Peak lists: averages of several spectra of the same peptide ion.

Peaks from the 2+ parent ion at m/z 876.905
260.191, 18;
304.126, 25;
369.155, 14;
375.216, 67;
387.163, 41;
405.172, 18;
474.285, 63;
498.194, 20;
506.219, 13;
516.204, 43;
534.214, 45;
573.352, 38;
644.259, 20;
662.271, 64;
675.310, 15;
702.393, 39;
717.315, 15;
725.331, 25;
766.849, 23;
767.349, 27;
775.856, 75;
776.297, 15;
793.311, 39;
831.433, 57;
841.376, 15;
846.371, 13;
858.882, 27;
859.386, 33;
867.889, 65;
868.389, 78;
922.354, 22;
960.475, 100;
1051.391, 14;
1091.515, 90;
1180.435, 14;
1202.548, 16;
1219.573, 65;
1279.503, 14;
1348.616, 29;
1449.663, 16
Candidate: AMTTEQMEEEVVDLK
ID confidence: secure
Could also be: none
Modified residues: none
Molecular formula: C72H121N17O29S2
Theoretical neutral mass: 1751.7958 Da
Intensity explained: 89%
Bond coverage: 13 of 14
Protein's organism: Zea mays
Order not shown by the fragments: L14-K15
Fragment ions: y8 at 960.475; y9 at 1091.515; precursor-NH3(2+) at 868.389; y13(2+) at 775.856; y3 at 375.216; y10 at 1219.573; precursor-H2O(2+) at 867.889; b6 at 662.271; y4 at 474.285; y7 at 831.433; b5 at 534.214; b5-H2O at 516.204; b4-H2O at 387.163; b7 at 793.311; y6 at 702.393; y5 at 573.352; y11 at 1348.616; y13-NH3(2+) at 767.349; b3 at 304.126; y12(2+) at 725.331; y13-H2O(2+) at 766.849; b8 at 922.354; b6-H2O at 644.259; y2 at 260.191; b4 at 405.172; y12 at 1449.663; y10-NH3 at 1202.548; y14(2+) at 841.376; b10 at 1180.435; b9 at 1051.391; b11 at 1279.503; a5 at 506.219

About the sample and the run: Sampled organism(s): Zea mays. The experiment used CID for fragmentation.